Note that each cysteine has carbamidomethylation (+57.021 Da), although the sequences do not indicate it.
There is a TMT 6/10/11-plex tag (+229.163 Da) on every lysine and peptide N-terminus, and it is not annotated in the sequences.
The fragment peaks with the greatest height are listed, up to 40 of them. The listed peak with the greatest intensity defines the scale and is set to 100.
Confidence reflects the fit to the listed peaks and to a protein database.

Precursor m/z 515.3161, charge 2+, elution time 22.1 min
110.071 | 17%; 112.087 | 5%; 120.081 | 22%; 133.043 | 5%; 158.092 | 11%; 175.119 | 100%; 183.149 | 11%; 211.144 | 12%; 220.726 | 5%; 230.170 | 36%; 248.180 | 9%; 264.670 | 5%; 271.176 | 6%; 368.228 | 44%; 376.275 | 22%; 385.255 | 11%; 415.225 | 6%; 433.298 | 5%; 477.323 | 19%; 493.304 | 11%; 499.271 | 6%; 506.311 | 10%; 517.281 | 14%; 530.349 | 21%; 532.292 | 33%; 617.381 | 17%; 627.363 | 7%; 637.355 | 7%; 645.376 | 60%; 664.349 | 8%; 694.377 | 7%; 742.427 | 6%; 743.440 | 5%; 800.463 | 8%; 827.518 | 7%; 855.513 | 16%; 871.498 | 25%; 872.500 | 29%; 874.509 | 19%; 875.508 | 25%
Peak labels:
y1 175.12
b5 645.38
y3-NH3 368.23
whole tag 230.17
b4 532.29
a5 617.38
b7 855.51
internal IP 211.14
internal IP-CO 183.15
y3 385.26
y1-NH3 158.09
precursor-H2O²⁺ 506.31
b5-H2O 627.36
a7 827.52
b6 742.43
y2-NH3 271.18
y7 743.44
immonium R-NH3 112.09
Rank 1: GGTSIPLR, 98%
Modified residues: only the fixed ones; Theoretical neutral mass: 1028.6181 Da; Backbone bonds with an ion: 5 of 7; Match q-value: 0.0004; From protein: Adenylyl-sulfate reductase subunit beta (aprB, A0A6P1ZM66); Location: 74-81; Precursor neutral mass: 1028.618 Da; Order taken from the database: G2-S4

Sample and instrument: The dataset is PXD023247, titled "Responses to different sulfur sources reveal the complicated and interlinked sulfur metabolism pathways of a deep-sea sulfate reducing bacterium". Biological source: Oceanidesulfovibrio marinus. A sulfate-reducing bacterium isolated from deep-sea cold seep sediment was grown in sulfate-reducing medium with different added sulfur sources (sulfate, thiosulfate, sulfite, sulfide) or incubated in situ at a cold seep versus the laboratory, and its proteome was compared by TMT-labelled quantitative proteomics. The runs are high-pH reverse-phase fractions of a pooled TMT-labelled peptide mixture. Sample conditions: run type: fraction series; strain: CS1; material: cells. Protein digestion was performed with trypsin. Data were collected with HCD fragmentation on Q Exactive Plus.